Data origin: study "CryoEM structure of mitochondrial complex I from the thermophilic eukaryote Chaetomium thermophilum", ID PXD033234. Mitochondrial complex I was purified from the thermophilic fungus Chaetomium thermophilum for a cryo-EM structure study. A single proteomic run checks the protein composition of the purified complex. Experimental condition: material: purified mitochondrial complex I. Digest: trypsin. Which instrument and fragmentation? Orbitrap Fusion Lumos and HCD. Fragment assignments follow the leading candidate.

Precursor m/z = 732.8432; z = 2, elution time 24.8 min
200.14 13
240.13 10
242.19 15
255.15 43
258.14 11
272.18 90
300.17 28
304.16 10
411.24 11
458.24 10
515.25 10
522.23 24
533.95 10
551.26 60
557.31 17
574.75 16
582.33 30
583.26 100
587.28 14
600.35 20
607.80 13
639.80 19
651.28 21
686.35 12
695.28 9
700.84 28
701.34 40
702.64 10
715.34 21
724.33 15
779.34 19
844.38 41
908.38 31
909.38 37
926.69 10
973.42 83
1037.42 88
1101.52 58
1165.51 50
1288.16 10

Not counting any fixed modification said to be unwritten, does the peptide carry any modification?
Yes, the following: oxidation on M9.

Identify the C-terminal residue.
Arginine (R)

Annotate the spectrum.
y2 +ER (304.16), y4 +AM[Oxidation] (522.23), y5 +E (651.28), y6 +Q (779.34), y7 +E (908.38), y8 +E (1037.42), y9 +K (1165.51), y9^2+ (583.26), y10^2+ +L (639.80), b2 +WL (300.17), b4 +KE (557.31), b5 +E (686.35), y4-CH4SO (458.24), y5-CH4SO (587.28), y6-CH4SO (715.34), y7-CH4SO (844.38), y8-CH4SO (973.42), y9-CH4SO (1101.52), y9-CH4SO^2+ (551.26), y9-NH3^2+ (574.75), y10-CH4SO^2+ (607.80), b3-NH3 (411.24), a2 (272.18), precursor-CH4SO^2+ (700.84), precursor-NH3^2+ (724.33), int(KE-H2O) (240.13), int(LK) (242.19), int(KE) (258.14), int(KEEQ) (515.25), precursor-CH4SO^2+ isotope (701.34)

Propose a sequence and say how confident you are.
#1 WLKEEQEAM[Oxidation]ER (very strong)

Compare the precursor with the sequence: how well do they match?
Calculated m/z 732.8430 implies an error of +0.3 ppm.

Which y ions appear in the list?
y2, y4, y5, y6, y7, y8, y9 and y10.

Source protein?
Mitochondrial import inner membrane translocase subunit TIM50 (CTHT_0074700, G0SI68, Chaetomium thermophilum), residues 482 to 492.